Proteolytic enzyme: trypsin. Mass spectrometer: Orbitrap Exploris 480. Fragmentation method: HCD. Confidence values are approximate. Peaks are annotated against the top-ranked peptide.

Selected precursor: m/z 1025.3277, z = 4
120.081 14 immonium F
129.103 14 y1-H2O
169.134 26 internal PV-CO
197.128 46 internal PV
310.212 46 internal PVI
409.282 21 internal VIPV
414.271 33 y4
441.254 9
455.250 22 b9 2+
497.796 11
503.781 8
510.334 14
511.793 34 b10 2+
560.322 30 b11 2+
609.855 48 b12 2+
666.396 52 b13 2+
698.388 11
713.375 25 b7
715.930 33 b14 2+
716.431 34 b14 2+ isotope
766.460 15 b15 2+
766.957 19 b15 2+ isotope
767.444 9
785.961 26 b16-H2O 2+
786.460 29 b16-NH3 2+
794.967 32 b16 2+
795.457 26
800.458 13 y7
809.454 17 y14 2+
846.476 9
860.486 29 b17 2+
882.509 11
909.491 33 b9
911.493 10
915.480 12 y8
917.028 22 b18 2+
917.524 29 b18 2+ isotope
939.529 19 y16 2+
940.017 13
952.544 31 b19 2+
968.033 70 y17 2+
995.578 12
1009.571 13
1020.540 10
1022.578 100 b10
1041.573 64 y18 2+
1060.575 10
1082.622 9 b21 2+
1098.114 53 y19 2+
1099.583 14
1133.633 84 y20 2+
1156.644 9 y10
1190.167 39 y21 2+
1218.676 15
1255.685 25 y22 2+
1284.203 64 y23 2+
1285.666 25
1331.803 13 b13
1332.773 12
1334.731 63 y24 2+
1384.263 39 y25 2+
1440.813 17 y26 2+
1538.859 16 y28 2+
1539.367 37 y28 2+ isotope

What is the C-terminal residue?
Lysine (K).

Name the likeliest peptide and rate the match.
VKHSGGFPVIPVIVTGMLALFGFLGYQILKDKEEPVAK
Match confidence: 99%

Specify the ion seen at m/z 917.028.
At m/z 917.028 the ion is b18 2+, which denotes the first 18 residues (VKHSGGFPVIPVIVTGML), charge 2+.

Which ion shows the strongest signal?
The signal at m/z 1022.578 is annotated b10: the first 10 residues (VKHSGGFPVI), charge 1+.

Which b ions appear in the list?
b7, b9, b10, b11, b12, b13, b14, b15, b16, b17, b18, b19 and b21.

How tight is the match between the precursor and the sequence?
Theory gives m/z 1025.3271; the error is then +0.6 ppm.